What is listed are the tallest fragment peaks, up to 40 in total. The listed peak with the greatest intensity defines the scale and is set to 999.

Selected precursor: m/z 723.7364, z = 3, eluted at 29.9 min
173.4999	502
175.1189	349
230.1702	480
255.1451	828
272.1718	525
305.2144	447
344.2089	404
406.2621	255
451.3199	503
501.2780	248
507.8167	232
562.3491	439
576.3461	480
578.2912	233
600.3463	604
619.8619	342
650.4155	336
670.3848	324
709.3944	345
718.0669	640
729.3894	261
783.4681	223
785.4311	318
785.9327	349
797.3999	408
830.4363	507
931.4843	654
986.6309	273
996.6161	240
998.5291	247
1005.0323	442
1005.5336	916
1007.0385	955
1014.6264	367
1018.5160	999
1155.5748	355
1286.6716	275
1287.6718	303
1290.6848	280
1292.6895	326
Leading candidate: [TMTpro]-RPELLTHSTTEVTQPR
Probability correct: 0.99
Modified residues: a TMTpro tag on the N-terminus | Elemental formula: C87[13C]7H158N26[15N]2O30 | Calculated mass: 2168.1874 Da | Matched intensity: 59% | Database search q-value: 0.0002 | From protein: General transcription factor II-I (Gtf2i, Q5U2Y1) | Precursor neutral mass: 2168.187 Da | Stretches of unproven order: R1-E3, L4-T6, T13-Q14
Identified fragments:
175.1189 y1
255.1451 y2-NH3
272.1718 y2
305.2144 tag ion
344.2089 b3++
501.2780 y4
507.8167 b6++
576.3461 b7++
578.2912 y10++
600.3463 y5
619.8619 b8++
670.3848 b9++
718.0669 precursor-NH3+++
729.3894 y6
783.4681 b4-NH3
785.4311 b11++
785.9327 b11++ isotope
830.4363 y7
931.4843 y8
986.6309 a6
996.6161 b6-H2O
1014.6264 b6
1018.5160 y9
1155.5748 y10

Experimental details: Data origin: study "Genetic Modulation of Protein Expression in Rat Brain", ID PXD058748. Taxon: Rattus norvegicus. The sample: material: whole brain. Peptides were generated by digestion with trypsin. Fragment spectra were generated by HCD and measured on Orbitrap Fusion.